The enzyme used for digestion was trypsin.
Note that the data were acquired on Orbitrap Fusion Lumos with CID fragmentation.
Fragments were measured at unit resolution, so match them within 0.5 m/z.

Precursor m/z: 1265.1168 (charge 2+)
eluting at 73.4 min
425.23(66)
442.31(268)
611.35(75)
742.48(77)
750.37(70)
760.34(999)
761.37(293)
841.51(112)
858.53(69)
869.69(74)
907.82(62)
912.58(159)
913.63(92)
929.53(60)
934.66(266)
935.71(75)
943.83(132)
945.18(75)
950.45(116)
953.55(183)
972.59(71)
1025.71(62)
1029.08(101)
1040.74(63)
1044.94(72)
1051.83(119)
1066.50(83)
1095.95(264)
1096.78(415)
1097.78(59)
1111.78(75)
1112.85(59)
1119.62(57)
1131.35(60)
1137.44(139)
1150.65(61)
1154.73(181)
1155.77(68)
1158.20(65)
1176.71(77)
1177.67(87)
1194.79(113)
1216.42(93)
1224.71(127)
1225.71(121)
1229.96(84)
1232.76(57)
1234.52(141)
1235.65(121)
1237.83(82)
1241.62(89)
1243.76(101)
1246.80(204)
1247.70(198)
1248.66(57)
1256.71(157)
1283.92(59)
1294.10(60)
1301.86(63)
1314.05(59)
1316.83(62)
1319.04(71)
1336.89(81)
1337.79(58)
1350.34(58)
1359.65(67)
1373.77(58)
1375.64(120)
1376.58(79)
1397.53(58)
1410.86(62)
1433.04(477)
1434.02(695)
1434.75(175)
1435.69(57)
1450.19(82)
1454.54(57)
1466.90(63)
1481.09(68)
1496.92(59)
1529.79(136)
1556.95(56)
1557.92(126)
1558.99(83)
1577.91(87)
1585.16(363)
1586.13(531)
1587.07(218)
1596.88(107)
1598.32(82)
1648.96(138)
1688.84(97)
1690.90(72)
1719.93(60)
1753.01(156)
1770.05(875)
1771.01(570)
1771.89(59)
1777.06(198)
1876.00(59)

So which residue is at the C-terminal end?
Arginine, written R.

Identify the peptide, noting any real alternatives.
RGLDAVQTALEQAGFPDYGSFMR, firm, 99%

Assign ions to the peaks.
y6 = 760.34, y8 = 972.59, y9 = 1119.62, y10 = 1176.71, y12 = 1375.64, y15 = 1688.84, b4 = 442.31, b8 = 841.51, b9 = 912.58, b10 = 1025.71, b11 = 1154.73, b14 = 1410.86, b15 = 1557.92, b17 = 1770.05, y6-H2O = 742.48, y7-NH3 = 858.53, b4-NH3 = 425.23, b17-NH3 = 1753.01, y6 13C = 761.37, b9 13C = 913.63, b11 13C = 1155.77, y12 13C = 1376.58, b15 13C = 1558.99, b17 13C = 1771.01

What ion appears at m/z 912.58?
m/z 912.58 = b9; the first 9 residues (RGLDAVQTA), charge 1+.

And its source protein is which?
Aerotaxis receptor Aer (H641_04578, U1GFM5), residues 148 to 170 (other genes whose proteins hold it: 1).